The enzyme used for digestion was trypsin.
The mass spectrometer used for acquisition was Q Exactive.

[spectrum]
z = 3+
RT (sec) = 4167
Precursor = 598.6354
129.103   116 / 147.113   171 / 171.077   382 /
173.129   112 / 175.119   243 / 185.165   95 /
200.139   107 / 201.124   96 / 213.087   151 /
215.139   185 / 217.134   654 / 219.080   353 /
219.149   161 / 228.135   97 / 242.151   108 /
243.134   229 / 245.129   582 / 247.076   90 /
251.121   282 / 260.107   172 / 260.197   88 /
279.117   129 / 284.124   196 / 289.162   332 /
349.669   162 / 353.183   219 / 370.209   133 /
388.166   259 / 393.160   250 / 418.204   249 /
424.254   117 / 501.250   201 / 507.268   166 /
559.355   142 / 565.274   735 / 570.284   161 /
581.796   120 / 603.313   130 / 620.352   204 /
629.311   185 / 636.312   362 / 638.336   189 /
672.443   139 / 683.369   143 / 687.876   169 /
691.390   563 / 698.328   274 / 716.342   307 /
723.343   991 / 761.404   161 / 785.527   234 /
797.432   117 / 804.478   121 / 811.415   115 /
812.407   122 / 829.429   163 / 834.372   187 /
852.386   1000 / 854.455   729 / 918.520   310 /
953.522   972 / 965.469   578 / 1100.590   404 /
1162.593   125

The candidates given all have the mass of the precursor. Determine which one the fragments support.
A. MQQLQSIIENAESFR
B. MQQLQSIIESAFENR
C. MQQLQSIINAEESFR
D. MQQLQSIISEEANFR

Option: B; peptide: MQQLQSIIESAFENR.

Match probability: 99%
Peak identities:
- 852.386: y7
- 723.343: y6
- 565.274: y4
- 965.469: y8
- 636.312: y5
- 289.162: y2
- 716.342: b6
- 698.328: b6-H2O
- 388.166: b3
- 418.204: y3
- 175.119: y1
- 243.134: int. IE
- 501.250: b4
- 834.372: y7-H2O
- 215.139: int. IE-CO
- 629.311: b5
- 260.107: b2
- 829.429: b7
- 370.209: int. QQL
- 812.407: b7-NH3
- 811.415: b7-H2O
- 173.129: int. SI-CO
- 242.151: int. QL
- 201.124: int. SI